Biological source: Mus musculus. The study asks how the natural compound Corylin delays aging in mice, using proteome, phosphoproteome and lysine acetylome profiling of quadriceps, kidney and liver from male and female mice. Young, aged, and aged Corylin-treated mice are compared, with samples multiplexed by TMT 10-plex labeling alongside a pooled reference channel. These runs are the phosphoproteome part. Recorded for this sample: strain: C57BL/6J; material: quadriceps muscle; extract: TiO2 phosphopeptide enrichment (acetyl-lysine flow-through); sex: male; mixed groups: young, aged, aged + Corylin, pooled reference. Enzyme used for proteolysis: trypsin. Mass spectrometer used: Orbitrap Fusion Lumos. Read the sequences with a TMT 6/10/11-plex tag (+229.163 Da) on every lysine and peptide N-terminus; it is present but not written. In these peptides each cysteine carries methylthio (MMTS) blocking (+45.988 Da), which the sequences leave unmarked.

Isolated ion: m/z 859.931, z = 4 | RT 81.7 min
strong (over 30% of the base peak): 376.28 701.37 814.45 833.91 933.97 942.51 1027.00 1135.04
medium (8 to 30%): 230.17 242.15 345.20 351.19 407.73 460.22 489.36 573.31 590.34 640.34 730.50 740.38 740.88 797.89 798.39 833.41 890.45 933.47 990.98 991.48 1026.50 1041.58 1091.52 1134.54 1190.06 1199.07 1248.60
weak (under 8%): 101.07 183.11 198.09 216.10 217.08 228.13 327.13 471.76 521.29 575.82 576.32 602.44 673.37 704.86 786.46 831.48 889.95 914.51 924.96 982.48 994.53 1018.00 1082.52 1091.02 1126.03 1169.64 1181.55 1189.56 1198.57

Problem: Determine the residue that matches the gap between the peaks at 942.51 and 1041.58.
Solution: That is a gap of 99.07, so it matches valine (V) (residue mass 99.07).

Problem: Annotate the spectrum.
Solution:
376.28,y1 +K
489.36,y2 +I
602.44,y3 +L
730.50,y4 +Q
994.53,y6 +CD
575.82,y7 2+ +R
640.34,y8 2+ +E
704.86,y9 2+ +E
740.38,y10 2+ +A
797.89,y11 2+ +D
833.41,y12 2+ +A
889.95,y13 2+ +L
933.47,y14 2+ +S
990.98,y15 2+ +D
1026.50,y16 2+ +A
1091.02,y17 2+ +E
1134.54,y18 2+ +S
1198.57,y19 2+ +Q
345.20,b1 +N(+0.98)
460.22,b2 +D
573.31,b3 +L
701.37,b4 +Q
814.45,b5 +L
942.51,b6 +Q
1041.58,b7 +V
1169.64,b8 +Q
924.96,y14-NH3 2+
982.48,y15-NH3 2+
1018.00,y16-NH3 2+
1082.52,y17-NH3 2+
1126.03,y18-NH3 2+
1189.56,y19-H2O 2+
1190.06,y19-NH3 2+
673.37,a4
786.46,a5
914.51,a6
198.09,internal QS-H2O
216.10,internal QS
217.08,internal SE
228.13,internal QV
242.15,internal LQ
101.07,Imm-Q
230.17,whole tag
576.32,y7 2+ iso1
740.88,y10 2+ iso1
798.39,y11 2+ iso1
833.91,y12 2+ iso1
890.45,y13 2+ iso1
933.97,y14 2+ iso1
991.48,y15 2+ iso1
1027.00,y16 2+ iso1
1135.04,y18 2+ iso1

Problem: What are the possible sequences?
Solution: N(+0.98)DLQLQVQSEADSLADAEERCDQLIK
Match probability: 99%